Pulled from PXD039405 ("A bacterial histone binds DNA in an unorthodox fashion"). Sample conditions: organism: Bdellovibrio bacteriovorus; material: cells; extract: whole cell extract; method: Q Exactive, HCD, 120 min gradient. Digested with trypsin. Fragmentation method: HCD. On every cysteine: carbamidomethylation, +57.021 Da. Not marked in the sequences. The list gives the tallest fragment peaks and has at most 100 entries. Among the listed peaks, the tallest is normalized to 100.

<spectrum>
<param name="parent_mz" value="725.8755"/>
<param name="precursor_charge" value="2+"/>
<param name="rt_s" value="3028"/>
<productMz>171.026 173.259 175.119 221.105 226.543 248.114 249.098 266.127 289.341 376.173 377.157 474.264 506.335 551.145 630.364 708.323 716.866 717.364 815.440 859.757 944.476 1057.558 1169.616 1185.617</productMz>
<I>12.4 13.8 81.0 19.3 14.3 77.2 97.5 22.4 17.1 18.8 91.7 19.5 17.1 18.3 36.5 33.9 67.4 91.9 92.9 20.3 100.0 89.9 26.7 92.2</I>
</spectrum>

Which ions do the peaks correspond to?
y1 (175.12) | y4 (474.26) | y6 (630.36) | y8 (815.44) | y9 (944.48) | y10 (1057.56) | y11 (1185.62) | b2 (266.13) | b2-H2O (248.11) | b2-NH3 (249.10) | b3-H2O (376.17) | b3-NH3 (377.16) | precursor-H2O^2 (716.87) | precursor-NH3^2 (717.36)

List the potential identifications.
  QHQIEGQGVALDR (confidence 0.99)

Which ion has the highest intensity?
Assignment for m/z 944.476: y9, i.e. the last 9 residues (EGQGVALDR), charge 1+.

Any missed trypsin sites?
Missed sites: 0.

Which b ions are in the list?
b2.